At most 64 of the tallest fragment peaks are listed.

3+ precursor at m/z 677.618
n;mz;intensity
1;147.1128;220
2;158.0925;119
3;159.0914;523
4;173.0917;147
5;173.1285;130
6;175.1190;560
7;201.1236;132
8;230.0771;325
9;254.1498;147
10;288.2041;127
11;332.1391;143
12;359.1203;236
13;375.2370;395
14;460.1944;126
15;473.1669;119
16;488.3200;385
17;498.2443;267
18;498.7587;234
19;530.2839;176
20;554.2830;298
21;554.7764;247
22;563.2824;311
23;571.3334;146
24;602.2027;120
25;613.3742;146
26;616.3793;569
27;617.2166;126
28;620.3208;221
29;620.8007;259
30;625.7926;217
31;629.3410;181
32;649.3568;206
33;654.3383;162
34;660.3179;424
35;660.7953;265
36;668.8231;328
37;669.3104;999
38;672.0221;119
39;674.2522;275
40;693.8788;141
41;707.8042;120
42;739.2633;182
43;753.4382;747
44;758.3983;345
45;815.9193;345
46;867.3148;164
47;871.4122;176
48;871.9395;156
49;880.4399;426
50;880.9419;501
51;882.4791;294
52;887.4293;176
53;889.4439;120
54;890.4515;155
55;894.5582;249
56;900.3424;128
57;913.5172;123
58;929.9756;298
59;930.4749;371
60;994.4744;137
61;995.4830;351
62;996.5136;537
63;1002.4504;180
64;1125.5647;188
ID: no peptide assigned
Neutral mass: 2029.832 Da

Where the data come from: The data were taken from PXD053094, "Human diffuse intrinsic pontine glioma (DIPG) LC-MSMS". Derived from Homo sapiens. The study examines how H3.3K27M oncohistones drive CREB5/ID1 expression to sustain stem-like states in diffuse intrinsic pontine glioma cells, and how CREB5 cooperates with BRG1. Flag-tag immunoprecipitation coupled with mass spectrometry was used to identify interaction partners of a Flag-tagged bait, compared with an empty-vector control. Conditions of this sample: material: anti-Flag immunoprecipitate from whole-cell lysate; extract: Flag affinity pull-down, SDS-PAGE gel bands. Protease for the digest: trypsin. The measurements used Q Exactive HF as the mass spectrometer and HCD for fragmentation.